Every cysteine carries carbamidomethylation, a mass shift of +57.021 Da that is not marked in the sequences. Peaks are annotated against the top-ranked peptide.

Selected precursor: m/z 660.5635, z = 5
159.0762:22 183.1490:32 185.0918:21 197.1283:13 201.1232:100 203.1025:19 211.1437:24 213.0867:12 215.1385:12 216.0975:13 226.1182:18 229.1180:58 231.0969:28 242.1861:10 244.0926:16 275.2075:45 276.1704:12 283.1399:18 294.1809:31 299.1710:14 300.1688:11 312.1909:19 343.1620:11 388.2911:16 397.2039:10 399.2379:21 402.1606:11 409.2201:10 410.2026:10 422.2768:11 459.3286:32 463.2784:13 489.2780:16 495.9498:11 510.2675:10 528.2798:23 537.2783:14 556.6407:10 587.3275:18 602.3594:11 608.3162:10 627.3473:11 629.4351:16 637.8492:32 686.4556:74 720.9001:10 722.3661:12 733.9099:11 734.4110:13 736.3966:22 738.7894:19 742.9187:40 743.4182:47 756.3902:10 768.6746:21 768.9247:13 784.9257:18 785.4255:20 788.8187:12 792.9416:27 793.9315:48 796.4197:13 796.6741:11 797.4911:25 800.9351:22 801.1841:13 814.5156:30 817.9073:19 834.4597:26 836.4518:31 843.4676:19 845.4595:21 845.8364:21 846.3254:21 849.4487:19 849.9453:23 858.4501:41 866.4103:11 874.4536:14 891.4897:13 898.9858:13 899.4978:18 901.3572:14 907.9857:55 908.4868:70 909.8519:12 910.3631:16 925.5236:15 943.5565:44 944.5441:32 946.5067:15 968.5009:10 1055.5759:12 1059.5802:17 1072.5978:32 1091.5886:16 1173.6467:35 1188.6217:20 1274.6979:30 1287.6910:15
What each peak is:
275.2075,y2
388.2911,y3
459.3286,y4
629.4351,y6
686.4556,y7
814.5156,y8
943.5565,y9
1072.5978,y10
1173.6467,y11
587.3275,y11++
1274.6979,y12
637.8492,y12++
742.9187,y14++
891.4897,y24+++
229.1180,b2
528.2798,b5
627.3473,b6
756.3902,b7
736.3966,b13++
792.9416,b14++
843.4676,b15++
907.9857,b16++
797.4911,y8-NH3
463.2784,y9-H2O++
1055.5759,y10-NH3
733.9099,y14-H2O++
734.4110,y14-NH3++
849.4487,y16-NH3++
510.2675,b5-H2O
834.4597,b15-H2O++
898.9858,b16-H2O++
201.1232,a2
183.1490,int. PL-CO
185.0918,int. TT-H2O
197.1283,int. PV
203.1025,int. TT
211.1437,int. PL
213.0867,int. TE-H2O
215.1385,int. IT
231.0969,int. TE
242.1861,int. LK
294.1809,int. PLT-H2O
299.1710,int. GGIA
300.1688,int. GNK
312.1909,int. PLT
399.2379,int. GNKV
743.4182,y14++ isotope
849.9453,y16-NH3++ isotope
908.4868,b16++ isotope
Peptide: VEGNKVELSYRPVITEPLTTEEQGGIALKK 99%
Monoisotopic mass: 3297.7820 Da; Precursor error: -0.3 ppm; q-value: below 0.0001; Observed mass: 3297.781 Da
Probably co-isolated: HTVAQANATLDENGKFVNELVNTR (4+, m/z 661.09): b4 409.2201, y4 489.2780, b5 537.2783, y5 602.3594, b6 608.3162, y9 1091.5886

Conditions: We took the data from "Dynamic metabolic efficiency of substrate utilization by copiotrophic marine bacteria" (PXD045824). Organisms in this study: Alteromonas macleodii and Ruegeria pomeroyi DSS-3. Experimental condition: strain: DSS-3; material: cells; medium: acetate. Proteins were subjected to digestion with trypsin. Instrument used: Orbitrap Fusion.